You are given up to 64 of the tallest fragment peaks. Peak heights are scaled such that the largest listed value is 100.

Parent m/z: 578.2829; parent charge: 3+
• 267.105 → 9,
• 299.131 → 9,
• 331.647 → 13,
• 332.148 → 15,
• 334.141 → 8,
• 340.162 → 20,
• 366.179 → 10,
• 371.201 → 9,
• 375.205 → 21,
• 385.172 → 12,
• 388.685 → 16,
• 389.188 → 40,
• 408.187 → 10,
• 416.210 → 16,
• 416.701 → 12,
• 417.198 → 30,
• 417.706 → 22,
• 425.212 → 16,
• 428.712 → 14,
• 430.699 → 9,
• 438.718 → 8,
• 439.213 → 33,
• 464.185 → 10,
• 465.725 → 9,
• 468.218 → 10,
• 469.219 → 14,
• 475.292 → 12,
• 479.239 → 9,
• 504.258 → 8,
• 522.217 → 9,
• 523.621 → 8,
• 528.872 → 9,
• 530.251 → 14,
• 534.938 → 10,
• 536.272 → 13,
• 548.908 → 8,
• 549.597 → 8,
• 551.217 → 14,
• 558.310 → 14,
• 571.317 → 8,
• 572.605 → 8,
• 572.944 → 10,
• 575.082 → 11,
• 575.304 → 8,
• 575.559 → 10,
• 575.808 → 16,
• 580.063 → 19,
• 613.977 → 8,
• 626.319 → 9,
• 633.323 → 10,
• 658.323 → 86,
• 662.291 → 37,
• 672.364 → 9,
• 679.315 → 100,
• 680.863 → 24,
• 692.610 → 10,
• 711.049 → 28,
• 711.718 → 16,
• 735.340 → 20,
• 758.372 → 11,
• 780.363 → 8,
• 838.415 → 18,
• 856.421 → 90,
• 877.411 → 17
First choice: KHSDPNPTPTPGEPMK
Chance of being right: 0.90
Modifications: none | Molecular formula: C74H117N21O25S | Share of listed intensity explained: 49% | Protein: Oil body-associated protein 2C (LOC101492455, A0A1S2XCR9) | Protein positions: 14-29 | Termini: one end was not made by the enzyme | Residues whose order the peaks leave open: K1-D4, P5-N6, P9-T10, P11-G12, P14-K16
Interpreted peaks: 331.647: b6-NH3++ | 340.162: b6++ | 375.205: y3+ | 385.172: int TPGE | 388.685: b7++ | 428.712: y8++ | 430.699: b8-NH3++ | 439.213: b8++ | 468.218: b4+ | 479.239: y9++ | 504.258: y4+ | 572.605: precursor-NH3+++ | 572.944: precursor-NH3+++ 13C | 633.323: y12++ | 658.323: y6+ | 662.291: b6-NH3+ | 679.315: b6+ | 758.372: b7-H2O+ | 838.415: y8-H2O+ | 856.421: y8+ | 877.411: b8+

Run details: Measurements were performed with timsTOF Pro as the instrument.